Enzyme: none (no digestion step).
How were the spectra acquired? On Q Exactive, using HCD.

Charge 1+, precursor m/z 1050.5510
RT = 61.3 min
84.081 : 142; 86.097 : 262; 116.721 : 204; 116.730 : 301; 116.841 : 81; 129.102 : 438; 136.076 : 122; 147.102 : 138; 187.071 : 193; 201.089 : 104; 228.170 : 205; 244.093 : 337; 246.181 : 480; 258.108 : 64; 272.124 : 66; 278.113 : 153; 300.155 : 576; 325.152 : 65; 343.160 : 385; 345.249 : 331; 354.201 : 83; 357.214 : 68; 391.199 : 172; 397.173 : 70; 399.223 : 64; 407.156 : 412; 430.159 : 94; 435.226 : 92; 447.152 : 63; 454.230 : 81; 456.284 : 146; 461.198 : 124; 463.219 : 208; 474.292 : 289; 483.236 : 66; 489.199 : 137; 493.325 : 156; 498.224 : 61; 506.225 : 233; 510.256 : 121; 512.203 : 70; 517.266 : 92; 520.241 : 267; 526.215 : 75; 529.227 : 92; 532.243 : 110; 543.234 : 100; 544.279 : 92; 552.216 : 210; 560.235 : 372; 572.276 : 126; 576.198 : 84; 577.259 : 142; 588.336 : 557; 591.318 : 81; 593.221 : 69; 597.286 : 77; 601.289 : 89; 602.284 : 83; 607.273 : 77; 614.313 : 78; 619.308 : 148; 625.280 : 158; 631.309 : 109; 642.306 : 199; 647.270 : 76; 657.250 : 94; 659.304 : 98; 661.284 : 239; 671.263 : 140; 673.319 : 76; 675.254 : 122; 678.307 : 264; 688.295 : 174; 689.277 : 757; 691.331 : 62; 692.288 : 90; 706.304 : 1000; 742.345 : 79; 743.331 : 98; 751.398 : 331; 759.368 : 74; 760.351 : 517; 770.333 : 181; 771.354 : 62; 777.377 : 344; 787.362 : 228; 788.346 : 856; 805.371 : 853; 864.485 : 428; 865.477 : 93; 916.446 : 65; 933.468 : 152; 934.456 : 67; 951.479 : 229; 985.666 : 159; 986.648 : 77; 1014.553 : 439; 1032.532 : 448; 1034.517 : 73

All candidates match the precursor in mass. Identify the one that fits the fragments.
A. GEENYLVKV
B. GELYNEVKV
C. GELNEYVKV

B fits best. b and y ions matched: 9 for A, 13 for B and 10 for C.

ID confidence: 99%
Peak assignments:
84.081	immonium K-NH3
86.097	immonium L/I
136.076	immonium Y
187.071	b2
228.170	y2-H2O
244.093	internal NE
246.181	y2
278.113	internal YN
300.155	b3
325.152	internal NEV-H2O
343.160	internal NEV
345.249	y3
357.214	internal EVK
391.199	internal LYN
407.156	internal YNE
435.226	a4
456.284	y4-H2O
463.219	b4
474.292	y4
506.225	internal YNEV
520.241	internal ELYN
560.235	b5-NH3
577.259	b5
588.336	y5
678.307	a6
688.295	b6-H2O
689.277	b6-NH3
706.304	b6
751.398	y6
777.377	a7
787.362	b7-H2O
788.346	b7-NH3
805.371	b7
864.485	y7
916.446	b8-NH3
933.468	b8
1032.532	parent-H2O